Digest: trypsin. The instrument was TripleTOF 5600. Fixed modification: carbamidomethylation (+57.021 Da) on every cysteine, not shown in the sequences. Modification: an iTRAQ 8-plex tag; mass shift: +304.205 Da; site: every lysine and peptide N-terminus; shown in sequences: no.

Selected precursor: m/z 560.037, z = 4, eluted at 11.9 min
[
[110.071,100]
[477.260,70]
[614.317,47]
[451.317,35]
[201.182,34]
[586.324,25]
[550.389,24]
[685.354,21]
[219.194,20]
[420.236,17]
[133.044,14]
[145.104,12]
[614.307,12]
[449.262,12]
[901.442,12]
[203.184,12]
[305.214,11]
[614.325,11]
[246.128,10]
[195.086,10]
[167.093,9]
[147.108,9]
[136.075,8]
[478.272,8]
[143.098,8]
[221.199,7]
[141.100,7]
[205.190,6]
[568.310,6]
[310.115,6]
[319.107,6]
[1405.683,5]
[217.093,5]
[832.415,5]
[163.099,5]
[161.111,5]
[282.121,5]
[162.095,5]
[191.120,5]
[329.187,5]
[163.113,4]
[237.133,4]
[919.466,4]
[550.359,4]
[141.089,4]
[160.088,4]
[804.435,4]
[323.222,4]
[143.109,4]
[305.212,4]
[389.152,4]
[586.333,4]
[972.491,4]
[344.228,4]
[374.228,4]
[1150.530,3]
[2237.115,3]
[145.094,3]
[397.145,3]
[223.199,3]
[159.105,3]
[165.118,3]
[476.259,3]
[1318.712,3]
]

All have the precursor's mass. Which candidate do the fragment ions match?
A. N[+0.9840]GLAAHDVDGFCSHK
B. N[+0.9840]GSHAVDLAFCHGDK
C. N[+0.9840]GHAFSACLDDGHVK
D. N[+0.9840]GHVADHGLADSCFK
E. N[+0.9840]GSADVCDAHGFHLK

Answer: C
The b and y ion matches total 3 for A, 3 for B, 11 for C, 4 for D and 3 for E.

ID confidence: 99%
Ions assigned: immonium H = 110.071, immonium C(cam) = 133.044, internal GH-CO = 167.093, internal GH = 195.086, internal HV = 237.133, intact tag = 305.212, internal DGH = 310.115, internal SAC = 319.107, y3²⁺ = 344.228, b1 = 420.236, a2 = 449.262, y1 = 451.317, b2 = 477.260, y2 = 550.389, a3 = 586.324, b3 = 614.317, b4 = 685.354, b5 = 832.415, b6-H2O = 901.442, b6 = 919.466, b7-H2O = 972.491, b8 = 1150.530, y10 = 1405.683, prec = 2237.115